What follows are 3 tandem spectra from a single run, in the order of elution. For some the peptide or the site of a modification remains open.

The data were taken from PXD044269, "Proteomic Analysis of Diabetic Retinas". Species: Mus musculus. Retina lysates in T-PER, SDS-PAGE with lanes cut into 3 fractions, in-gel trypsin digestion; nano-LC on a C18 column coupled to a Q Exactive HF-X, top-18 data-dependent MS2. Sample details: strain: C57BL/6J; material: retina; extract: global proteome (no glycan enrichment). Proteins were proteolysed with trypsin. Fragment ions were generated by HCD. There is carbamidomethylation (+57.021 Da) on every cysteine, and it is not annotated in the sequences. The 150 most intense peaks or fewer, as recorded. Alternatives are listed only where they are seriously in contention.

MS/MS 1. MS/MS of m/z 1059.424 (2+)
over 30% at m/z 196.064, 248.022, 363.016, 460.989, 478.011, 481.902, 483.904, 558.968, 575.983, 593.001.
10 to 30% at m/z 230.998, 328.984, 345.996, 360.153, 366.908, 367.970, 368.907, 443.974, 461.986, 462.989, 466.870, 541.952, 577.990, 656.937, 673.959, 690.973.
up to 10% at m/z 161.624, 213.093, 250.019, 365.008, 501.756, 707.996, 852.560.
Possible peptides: unassigned

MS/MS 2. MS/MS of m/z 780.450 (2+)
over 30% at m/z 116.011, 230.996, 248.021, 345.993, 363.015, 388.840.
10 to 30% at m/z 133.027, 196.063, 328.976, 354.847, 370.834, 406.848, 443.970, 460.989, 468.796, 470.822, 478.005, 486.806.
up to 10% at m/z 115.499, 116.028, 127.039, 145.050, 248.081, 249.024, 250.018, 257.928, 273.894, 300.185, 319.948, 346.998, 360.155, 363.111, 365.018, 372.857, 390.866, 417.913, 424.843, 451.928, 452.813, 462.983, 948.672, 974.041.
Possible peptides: unknown

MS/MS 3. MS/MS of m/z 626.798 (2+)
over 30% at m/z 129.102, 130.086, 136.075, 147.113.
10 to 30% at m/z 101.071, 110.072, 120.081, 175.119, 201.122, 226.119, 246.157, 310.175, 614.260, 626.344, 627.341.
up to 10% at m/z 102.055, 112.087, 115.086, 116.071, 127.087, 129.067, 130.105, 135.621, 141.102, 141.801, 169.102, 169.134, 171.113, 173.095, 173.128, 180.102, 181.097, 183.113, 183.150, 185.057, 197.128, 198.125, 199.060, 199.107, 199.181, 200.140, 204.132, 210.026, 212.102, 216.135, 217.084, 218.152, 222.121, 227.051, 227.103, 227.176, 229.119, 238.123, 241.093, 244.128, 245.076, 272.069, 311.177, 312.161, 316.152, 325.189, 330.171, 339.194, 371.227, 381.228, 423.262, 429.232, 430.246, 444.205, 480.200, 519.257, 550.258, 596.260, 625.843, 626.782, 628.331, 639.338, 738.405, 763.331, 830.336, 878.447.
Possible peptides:
  TVEHM(+15.99)TVYEK	0.30
  other	0.70
Labelled peaks:
147.113: y1 +K
639.338: y5
201.122: b2 +TV
330.171: b3 +E
614.260: b5 +HM(+15.99)
129.102: y1-H2O
130.086: y1-NH3
183.113: b2-H2O
312.161: b3-H2O
550.258: b5-CH4SO
596.260: b5-H2O
173.128: a2
102.055: Imm-E
110.072: Imm-H
136.075: Imm-Y
130.105: y1-H2O 13C